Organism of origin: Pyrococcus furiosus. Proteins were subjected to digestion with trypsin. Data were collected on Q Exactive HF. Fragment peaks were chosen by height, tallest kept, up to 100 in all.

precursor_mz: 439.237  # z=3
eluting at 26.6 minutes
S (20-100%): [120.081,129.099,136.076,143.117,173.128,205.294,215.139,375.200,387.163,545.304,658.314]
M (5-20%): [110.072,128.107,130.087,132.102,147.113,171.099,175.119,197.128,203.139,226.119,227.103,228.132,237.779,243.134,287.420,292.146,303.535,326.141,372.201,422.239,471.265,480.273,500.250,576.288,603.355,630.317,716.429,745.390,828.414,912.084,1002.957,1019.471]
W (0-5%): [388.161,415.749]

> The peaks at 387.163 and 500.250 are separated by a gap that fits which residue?
Spacing 113.087 -> leucine or isoleucine (L/I), residue mass 113.084.

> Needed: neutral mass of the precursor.
The m/z less the proton mass (1.00728), all multiplied by 3, is 1314.689 Da.

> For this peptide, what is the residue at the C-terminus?
K = lysine.

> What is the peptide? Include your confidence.
RDDLTGLGIGGNK
How sure: very strong, 99%

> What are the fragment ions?
b6 at 658.31 | y6 at 545.30 | y4 at 375.20 | b3 at 387.16 | y1-17 at 130.09 | b8 at 828.41 | b9(2+) at 471.27 | y1 at 147.11 | b5-18(2+) at 292.15 | b4 at 500.25 | GLG internal at 228.13 | b12-18(2+) at 576.29 | a6 at 630.32

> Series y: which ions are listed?
y1, y4 and y6.